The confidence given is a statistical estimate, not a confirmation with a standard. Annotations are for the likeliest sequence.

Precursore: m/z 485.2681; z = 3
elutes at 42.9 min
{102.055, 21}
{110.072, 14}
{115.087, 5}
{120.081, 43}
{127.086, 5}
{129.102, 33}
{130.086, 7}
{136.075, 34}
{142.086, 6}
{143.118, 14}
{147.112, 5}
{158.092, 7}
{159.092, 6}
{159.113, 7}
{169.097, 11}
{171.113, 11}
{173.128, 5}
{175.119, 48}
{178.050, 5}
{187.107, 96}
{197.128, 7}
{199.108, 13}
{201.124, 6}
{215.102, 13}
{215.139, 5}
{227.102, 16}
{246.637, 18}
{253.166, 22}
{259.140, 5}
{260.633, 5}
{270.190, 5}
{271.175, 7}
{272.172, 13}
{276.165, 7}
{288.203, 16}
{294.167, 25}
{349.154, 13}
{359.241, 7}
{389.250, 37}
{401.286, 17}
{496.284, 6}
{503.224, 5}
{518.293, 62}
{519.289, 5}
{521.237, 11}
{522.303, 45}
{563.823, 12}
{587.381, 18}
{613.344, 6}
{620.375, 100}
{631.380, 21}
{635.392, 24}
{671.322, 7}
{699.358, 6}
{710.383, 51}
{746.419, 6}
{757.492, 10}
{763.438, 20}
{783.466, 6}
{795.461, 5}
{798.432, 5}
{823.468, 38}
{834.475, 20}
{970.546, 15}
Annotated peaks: imm. Y = 136.075; y(1)-NH3 = 158.092; a(2) = 159.113; b(2)-H2O = 169.097; y(1) = 175.119; b(2) = 187.107; y(2)-H2O = 270.190; y(2)-NH3 = 271.175; y(2) = 288.203; y(3) = 359.241; b(6)-H2O = 503.224; b(6) = 521.237; y(4) = 522.303; y(5) = 635.392; y(6)-NH3 = 746.419; y(6) = 763.438; y(7) = 834.475
Matches: {"VSGGGYVAQIYAIR": "90%"}
PTMs: none | Elemental formula: C66H104N18O19 | Theoretical neutral mass: 1452.7725 Da | Mass error: +6.8 ppm | Explained intensity: 32% | Protein: Ribosomal protein RPS16 (TGGT1_263040, S7UY71) | Position in protein: 137-150 | Species: Toxoplasma gondii | Neutral mass: 1452.782 Da | Order not fixed by the main ion series: V1-S2, G3-Y6
Probably co-isolated: DVLRPEIIEITR (3+, m/z 485.28): b(2) = 215.102; y(2) = 276.165; y(3) = 389.250; y(4) = 518.293; y(5) = 631.380; b(6) = 710.383; b(7) = 823.468

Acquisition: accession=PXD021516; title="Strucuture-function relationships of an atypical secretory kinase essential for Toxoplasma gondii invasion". Species: Toxoplasma gondii GT1. Toxoplasma gondii tachyzoites with the rhoptry kinase RON13 knocked down were compared with parental parasites. RON4 was immunoprecipitated and analysed by mass spectrometry to study the RON complex. The study aims to show how RON13 affects phosphorylation and invasion. Cleaved with trypsin. The instrument used was Q Exactive Plus.